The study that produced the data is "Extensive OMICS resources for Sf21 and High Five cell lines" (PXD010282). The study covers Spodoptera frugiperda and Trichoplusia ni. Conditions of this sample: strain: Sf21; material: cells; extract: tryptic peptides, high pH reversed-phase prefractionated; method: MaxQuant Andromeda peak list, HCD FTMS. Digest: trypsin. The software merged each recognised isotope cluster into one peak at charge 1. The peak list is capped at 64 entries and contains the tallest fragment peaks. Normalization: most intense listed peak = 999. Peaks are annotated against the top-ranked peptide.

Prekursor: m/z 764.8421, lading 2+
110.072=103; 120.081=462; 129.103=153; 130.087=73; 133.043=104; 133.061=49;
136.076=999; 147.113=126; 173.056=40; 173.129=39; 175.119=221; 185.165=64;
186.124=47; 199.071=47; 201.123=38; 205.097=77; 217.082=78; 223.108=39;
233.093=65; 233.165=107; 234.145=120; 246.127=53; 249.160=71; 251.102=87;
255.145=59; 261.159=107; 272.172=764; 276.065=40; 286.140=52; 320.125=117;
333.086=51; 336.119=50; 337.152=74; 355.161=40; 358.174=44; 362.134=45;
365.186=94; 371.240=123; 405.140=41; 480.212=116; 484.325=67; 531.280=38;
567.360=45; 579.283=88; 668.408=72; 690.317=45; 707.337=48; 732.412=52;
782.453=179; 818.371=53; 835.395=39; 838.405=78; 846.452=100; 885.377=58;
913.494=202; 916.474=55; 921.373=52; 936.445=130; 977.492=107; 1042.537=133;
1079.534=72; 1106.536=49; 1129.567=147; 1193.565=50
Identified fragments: -
Best candidate: none found